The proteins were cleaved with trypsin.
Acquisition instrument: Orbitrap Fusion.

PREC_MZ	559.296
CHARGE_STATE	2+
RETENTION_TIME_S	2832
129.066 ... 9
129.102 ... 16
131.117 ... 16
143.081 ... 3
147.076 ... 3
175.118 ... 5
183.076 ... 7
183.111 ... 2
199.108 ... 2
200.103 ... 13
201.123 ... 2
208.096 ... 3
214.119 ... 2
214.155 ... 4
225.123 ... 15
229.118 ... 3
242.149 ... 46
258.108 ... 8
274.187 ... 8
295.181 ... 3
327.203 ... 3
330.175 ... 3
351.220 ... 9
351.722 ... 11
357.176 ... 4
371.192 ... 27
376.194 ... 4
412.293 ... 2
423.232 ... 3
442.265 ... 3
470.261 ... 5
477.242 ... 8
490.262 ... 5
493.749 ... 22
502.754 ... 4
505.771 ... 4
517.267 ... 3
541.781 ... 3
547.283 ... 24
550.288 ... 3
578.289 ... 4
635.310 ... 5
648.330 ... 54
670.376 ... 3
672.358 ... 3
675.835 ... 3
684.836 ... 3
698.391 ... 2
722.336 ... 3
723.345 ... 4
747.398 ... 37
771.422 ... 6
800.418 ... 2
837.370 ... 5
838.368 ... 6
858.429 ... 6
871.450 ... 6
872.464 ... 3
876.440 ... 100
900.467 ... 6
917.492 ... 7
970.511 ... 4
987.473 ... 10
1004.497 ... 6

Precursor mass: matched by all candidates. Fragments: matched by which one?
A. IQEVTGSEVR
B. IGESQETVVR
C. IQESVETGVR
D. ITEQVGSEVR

A, sequence IQEVTGSEVR. Count of matched b and y ions: 12 for A, 4 for B, 8 for C and 6 for D.

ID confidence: 0.99
Annotation: 175.118 = y1, 183.111 = VT-H2O internal, 201.123 = VT internal, 214.155 = a2, 225.123 = b2-NH3, 229.118 = EV internal, 242.149 = b2, 258.108 = QE internal, 274.187 = y2, 357.176 = QEV internal, 371.192 = b3, 442.265 = a4, 470.261 = b4, 490.262 = y4, 493.749 = y9-H2O++, 502.754 = y9++, 547.283 = y5, 550.288 = prec-H2O++, 648.330 = y6, 747.398 = y7, 858.429 = y8-H2O, 876.440 = y8, 987.473 = y9-NH3, 1004.497 = y9